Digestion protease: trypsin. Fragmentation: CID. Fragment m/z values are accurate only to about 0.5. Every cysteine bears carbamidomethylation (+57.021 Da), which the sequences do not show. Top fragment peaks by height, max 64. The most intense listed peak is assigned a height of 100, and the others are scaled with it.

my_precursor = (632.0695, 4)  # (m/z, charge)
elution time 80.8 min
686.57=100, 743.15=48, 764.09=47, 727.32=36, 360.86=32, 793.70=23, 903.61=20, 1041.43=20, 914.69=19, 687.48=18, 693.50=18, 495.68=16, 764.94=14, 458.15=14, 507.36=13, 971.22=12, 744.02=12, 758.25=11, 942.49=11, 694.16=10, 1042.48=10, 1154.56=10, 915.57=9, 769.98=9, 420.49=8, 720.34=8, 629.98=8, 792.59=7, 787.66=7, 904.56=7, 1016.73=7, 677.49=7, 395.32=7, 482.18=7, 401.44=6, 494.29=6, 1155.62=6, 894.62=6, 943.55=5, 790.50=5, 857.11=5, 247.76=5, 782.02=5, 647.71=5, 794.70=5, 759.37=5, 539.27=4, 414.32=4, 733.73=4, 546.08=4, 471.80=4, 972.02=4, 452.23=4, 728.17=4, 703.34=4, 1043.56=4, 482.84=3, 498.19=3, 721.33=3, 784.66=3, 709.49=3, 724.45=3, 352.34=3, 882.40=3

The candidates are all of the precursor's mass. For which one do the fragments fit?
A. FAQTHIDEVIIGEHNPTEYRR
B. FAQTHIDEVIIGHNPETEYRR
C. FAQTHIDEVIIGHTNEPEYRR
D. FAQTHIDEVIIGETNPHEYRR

C; FAQTHIDEVIIGHTNEPEYRR.

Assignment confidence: 99%
Fragment annotation: 686.57 is y11++ | 743.15 is y12++ | 727.32 is y18+++ | 360.86 is y5++ | 793.70 is y20+++ | 903.61 is b16++ | 1041.43 is b9+ | 914.69 is y15++ | 693.50 is y17+++ | 495.68 is y12+++ | 458.15 is y11+++ | 971.22 is y16++ | 942.49 is b8+ | 1042.48 is b9+ 13C | 1154.56 is b10+ | 769.98 is y19+++ | 420.49 is y10+++ | 720.34 is y5+ | 629.98 is y10++ | 792.59 is y13++ | 1016.73 is b18++ | 494.29 is y3+ | 1155.62 is b10+ 13C | 943.55 is b8+ 13C | 857.11 is y14++ | 247.76 is y3++ | 782.02 is b14++ | 471.80 is b8++ | 703.34 is y5-NH3+ | 721.33 is y5+ 13C